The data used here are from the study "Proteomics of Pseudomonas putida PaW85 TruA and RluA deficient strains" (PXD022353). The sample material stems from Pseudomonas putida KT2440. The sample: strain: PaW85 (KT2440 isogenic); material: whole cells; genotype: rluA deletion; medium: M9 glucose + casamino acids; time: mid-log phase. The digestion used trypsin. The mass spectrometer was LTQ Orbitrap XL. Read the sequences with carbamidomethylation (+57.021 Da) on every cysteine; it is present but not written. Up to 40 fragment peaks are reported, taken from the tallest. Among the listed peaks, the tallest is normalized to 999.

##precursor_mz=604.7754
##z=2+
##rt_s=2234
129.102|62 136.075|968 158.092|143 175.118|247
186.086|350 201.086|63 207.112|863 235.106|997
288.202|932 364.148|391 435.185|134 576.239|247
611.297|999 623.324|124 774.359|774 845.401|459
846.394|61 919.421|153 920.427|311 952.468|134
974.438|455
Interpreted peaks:
ion	m/z
y6	611.297
b2	235.106
Y immonium	136.075
a2	207.112
y7	774.359
y8	845.401
y9	974.438
b3	364.148
AN internal	186.086
y1	175.118
y1-NH3	158.092
b4	435.185
AE internal	201.086
Interpretation: YAEAYGANGHR - 99%
Modifications: none
Elemental formula: C52H73N17O17
Bond coverage: 5 of 10
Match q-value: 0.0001
From protein: Acetolactate synthase (PP_1157, Q877U6)
Organism: Pseudomonas putida
Order not fixed by the main ion series: Y1-A2, G6-H10